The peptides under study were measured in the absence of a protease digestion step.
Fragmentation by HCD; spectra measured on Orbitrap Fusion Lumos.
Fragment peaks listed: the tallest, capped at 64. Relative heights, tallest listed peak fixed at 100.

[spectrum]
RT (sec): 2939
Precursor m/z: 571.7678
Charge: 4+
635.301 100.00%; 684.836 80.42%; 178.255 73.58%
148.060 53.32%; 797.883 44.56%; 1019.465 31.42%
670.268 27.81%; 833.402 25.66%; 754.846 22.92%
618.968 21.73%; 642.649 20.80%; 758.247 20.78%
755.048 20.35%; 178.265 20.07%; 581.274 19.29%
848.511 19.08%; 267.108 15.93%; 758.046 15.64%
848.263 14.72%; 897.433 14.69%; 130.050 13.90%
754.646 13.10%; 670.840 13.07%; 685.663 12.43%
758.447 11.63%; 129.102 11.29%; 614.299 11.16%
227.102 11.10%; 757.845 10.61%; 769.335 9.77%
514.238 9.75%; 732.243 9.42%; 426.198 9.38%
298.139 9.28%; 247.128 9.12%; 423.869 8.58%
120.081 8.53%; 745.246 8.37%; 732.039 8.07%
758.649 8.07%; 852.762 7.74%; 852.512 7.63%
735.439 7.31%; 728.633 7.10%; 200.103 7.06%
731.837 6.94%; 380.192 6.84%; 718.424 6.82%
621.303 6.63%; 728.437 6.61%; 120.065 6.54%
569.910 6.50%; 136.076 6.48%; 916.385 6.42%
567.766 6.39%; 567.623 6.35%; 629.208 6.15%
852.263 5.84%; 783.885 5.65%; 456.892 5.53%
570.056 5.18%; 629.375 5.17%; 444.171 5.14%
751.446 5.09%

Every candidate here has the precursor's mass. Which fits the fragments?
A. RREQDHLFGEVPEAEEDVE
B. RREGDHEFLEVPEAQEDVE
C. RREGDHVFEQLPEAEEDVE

(B)
The counts of b and y ions that match are 4 for A, 13 for B and 5 for C.

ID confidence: 99%
Fragment annotation: 120.081 = imm F; 130.050 = y(1)-H2O; 148.060 = y(1); 200.103 = internal AQ; 227.102 = internal PE; 247.128 = y(2); 267.108 = internal HE; 298.139 = internal PEA; 423.869 = b(10)³⁺; 426.198 = internal PEAQ; 444.171 = internal AQED; 456.892 = b(11)³⁺; 514.238 = b(8)²⁺; 614.299 = b(5); 635.301 = b(10)²⁺; 670.268 = internal PEAQED; 684.836 = b(11)²⁺; 797.883 = b(13)²⁺; 833.402 = b(14)²⁺; 897.433 = b(15)²⁺; 916.385 = y(8); 1019.465 = b(17)²⁺